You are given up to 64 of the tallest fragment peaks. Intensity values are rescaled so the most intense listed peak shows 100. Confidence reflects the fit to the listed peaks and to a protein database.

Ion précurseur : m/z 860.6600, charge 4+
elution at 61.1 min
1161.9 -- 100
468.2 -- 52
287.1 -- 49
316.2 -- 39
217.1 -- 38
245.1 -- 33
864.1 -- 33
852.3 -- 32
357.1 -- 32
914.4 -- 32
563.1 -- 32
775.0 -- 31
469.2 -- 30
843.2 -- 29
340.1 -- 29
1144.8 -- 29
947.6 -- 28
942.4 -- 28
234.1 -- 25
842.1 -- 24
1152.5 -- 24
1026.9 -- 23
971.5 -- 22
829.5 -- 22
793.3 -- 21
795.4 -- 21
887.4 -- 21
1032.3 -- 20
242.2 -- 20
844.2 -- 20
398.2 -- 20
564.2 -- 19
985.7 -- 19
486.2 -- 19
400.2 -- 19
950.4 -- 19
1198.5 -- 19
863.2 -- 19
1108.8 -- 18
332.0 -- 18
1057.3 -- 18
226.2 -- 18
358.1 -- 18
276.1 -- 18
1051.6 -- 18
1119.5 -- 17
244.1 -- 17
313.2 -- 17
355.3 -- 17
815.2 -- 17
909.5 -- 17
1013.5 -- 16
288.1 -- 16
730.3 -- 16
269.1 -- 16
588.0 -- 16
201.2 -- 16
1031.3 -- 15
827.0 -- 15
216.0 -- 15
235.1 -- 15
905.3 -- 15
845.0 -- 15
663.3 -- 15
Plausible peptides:
1) AQSAQIQDIYPLSHMQEGMLFHSLMDFSSK (confident, 99%)
Molecular formula: C151H231N39O47S3
Bond coverage: 8 of 29
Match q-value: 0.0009
Protein: Plipastatin synthase subunit B (ppsB, P39846)
Protein positions: 2-31
Species: Bacillus subtilis
Annotated peaks: 234.1 (y_2) | 468.2 (y_4) | 914.4 (y_8) | 1198.5 (y_10) | 1161.9 (y_20²⁺) | 775.0 (y_20³⁺) | 287.1 (b_3) | 486.2 (b_5) | 971.5 (b_17²⁺) | 217.1 (y_2-NH3) | 269.1 (b_3-H2O) | 340.1 (b_4-H2O)

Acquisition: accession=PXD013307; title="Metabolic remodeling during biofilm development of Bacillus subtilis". The sample derives from Bacillus subtilis subsp. subtilis NCIB 3610 = ATCC 6051 = DSM 10. Conditions of this sample: strain: NCIB 3610; material: pellicle biofilm cells; time: 28 h. The protein sample was treated with trypsin for digestion. Precursors were fragmented using HCD. Expect fragment mass errors of up to 0.5 m/z.